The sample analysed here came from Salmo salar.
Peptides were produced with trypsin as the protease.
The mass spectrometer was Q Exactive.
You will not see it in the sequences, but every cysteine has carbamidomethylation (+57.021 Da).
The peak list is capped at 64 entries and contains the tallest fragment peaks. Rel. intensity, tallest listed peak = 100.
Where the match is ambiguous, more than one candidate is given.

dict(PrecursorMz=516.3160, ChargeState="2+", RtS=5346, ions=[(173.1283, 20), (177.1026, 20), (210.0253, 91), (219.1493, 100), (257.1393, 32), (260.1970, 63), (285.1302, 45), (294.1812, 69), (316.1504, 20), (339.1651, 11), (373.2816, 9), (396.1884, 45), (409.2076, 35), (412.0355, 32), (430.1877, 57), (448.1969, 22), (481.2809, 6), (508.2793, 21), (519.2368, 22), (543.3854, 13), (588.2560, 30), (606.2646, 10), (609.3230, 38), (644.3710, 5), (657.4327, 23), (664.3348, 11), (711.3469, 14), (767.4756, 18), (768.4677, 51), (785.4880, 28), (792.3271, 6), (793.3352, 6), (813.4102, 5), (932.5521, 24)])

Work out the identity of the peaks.
219.1493 -> a2, 260.1970 -> y2, 373.2816 -> y3, 543.3854 -> y5, 657.4327 -> y6, 768.4677 -> y7-NH3, 785.4880 -> y7, 932.5521 -> y8

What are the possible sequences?
VFQNLGLKL
Confidence: confident
Alternatives: none found

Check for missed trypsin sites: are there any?
It contains 1, located after K8.

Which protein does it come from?
Alpha-2-macroglobulin isoform X1 (LOC106612536, A0ABM3FAW8), residues 682 to 690.

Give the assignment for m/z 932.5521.
The ion y8 gives the peak at m/z 932.5521; it corresponds to the last 8 residues (FQNLGLKL), charge 1+.